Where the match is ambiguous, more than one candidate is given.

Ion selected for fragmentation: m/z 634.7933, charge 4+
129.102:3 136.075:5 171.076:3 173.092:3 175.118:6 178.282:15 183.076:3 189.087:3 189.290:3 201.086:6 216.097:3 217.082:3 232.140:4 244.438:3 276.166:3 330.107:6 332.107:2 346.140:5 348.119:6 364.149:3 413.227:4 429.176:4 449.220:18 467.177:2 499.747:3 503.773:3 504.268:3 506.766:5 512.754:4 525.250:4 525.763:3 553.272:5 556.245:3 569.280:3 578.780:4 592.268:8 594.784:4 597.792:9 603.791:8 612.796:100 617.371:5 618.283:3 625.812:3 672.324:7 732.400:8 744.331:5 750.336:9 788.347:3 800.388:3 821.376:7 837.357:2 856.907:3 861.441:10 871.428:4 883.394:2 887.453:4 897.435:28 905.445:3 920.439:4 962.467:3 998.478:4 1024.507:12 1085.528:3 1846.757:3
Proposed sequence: SQLHSPPGTGSSEDASTPQC(+57.02)VHTR
P(correct): 99%
Other possibilities: none
Modifications: carbamidomethylation on C20
Theoretical neutral mass: 2535.1408 Da
Precursor error: +1.3 ppm
Cleavages seen: 13 of 23
Organism: Homo sapiens
Precursor neutral mass: 2535.144 Da
Assignments: 175.118 [y1]; 216.097 [b2]; 276.166 [y2]; 332.107 [internal SED]; 413.227 [y3]; 449.220 [y7++]; 499.747 [y8++]; 525.250 [b11++]; 553.272 [b5]; 578.780 [y10++]; 672.324 [y5]; 744.331 [y13++]; 800.388 [y6]; 897.435 [y7]; 905.445 [b9]; 962.467 [b10]; 998.478 [y8]

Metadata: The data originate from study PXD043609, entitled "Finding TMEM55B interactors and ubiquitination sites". The biological source of the sample is Homo sapiens. Experimental condition: strain: U2OS; material: cells; genotype: overexpression of TMEM55B-GFP; extract: GFP immunoprecipitation, gel bands. Proteins were subjected to digestion with trypsin. Setup: Orbitrap Fusion Lumos, HCD.